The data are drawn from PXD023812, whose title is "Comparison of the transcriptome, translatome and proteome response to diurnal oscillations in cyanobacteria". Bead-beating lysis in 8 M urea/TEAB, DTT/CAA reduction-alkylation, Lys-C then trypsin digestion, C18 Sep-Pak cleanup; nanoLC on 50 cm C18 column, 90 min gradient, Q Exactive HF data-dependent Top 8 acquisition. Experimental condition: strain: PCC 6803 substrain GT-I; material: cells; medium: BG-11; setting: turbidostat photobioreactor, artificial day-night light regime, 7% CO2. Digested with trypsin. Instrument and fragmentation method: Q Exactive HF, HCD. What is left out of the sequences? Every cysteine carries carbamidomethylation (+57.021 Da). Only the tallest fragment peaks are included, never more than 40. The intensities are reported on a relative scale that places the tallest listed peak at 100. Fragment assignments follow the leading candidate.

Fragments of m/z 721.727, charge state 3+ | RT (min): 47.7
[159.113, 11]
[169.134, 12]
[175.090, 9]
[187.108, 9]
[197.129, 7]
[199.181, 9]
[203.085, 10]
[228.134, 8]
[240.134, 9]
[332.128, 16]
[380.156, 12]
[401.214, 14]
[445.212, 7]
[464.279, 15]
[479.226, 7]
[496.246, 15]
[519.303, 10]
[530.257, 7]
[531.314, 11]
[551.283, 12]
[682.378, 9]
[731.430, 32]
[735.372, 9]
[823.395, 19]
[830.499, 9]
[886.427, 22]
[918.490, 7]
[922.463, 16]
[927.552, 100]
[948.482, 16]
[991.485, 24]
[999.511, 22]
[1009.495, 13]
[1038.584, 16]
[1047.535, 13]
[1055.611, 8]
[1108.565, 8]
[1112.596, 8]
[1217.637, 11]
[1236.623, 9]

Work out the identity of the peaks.
531.314 [y5], 731.430 [y7], 830.499 [y8], 927.552 [y9], 464.279 [y9^2], 1055.611 [y10], 240.134 [b2], 551.283 [b5], 823.395 [b8], 922.463 [b9], 1009.495 [b10], 1108.565 [b11], 1236.623 [b12], 1038.584 [y10-NH3], 519.303 [y10-H2O^2], 991.485 [b10-H2O], 496.246 [b10-H2O^2], 159.113 [int VS-CO], 169.134 [int PV-CO], 187.108 [int VS], 197.129 [int PV], 228.134 [int QV]

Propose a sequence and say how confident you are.
#1 [-17.0265]-QKPDVGSQVSVQPVSLGEVVK: confident

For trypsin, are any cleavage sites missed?
There are none.

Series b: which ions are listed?
b2, b5, b8, b9, b10, b11 and b12.

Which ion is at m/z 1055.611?
The peak at m/z 1055.611 is assigned to y10, which represents the last 10 residues (QPVSLGEVVK), charge 1+.

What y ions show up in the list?
y5, y7, y8, y9 and y10.